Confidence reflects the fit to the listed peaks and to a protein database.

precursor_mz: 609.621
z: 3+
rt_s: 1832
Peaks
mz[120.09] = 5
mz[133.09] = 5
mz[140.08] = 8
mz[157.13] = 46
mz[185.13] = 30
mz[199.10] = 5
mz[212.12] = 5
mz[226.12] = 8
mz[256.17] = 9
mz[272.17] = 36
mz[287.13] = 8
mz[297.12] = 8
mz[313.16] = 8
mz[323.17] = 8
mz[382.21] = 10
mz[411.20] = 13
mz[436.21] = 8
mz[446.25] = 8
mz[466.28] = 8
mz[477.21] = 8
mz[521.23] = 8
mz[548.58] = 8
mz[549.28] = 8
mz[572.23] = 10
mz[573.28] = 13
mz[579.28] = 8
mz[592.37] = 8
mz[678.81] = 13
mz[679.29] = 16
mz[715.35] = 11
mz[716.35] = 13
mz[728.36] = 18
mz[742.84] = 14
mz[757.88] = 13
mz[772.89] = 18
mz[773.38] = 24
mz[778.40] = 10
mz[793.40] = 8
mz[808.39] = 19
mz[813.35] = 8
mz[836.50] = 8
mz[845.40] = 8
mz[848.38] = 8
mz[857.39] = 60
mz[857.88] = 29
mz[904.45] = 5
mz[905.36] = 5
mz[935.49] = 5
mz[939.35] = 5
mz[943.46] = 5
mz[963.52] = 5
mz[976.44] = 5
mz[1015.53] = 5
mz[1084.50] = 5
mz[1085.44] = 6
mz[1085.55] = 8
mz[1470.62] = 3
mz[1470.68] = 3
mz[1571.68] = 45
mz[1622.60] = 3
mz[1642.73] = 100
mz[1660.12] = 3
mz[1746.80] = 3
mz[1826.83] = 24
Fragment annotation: none made
Rank 1: no confident match
Observed mass: 1825.841 Da

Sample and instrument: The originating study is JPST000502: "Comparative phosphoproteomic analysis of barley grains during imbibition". Recorded for this sample: organism: Hordeum vulgare; strain: Golden Promise; material: embryo; extract: phosphopeptide enrichment (HAMMOC, titania). Digestion of the proteins employed trypsin. MS used: TripleTOF 5600.